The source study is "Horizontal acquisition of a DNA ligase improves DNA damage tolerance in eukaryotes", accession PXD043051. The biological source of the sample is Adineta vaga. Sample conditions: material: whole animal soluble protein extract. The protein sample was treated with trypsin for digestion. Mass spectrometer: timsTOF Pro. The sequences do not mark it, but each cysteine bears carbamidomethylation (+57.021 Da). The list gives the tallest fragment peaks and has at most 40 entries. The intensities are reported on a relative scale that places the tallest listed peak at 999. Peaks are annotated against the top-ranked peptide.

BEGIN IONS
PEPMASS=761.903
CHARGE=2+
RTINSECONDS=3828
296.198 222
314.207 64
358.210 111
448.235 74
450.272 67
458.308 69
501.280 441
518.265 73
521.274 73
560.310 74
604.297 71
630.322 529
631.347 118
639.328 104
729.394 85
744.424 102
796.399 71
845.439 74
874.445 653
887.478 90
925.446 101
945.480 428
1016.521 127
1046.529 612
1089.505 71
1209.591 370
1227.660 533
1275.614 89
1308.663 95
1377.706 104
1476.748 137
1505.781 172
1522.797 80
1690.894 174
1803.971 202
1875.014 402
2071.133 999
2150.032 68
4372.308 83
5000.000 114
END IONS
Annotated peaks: y5 501.28, y6 630.32, y8 874.45, y9 945.48, y10 1046.53, y11 1209.59, y12 1308.66, b3 314.21, b3-18 296.20, b5-18 560.31, b6-18 631.35, b7-18 744.42, precursor 1522.80
Plausible peptides: {"LTVYTALMEPATGR": 0.99}
Modifications: none | Elemental formula: C67H111N17O21S | Monoisotopic mass: 1521.7861 Da | Matched intensity: 47%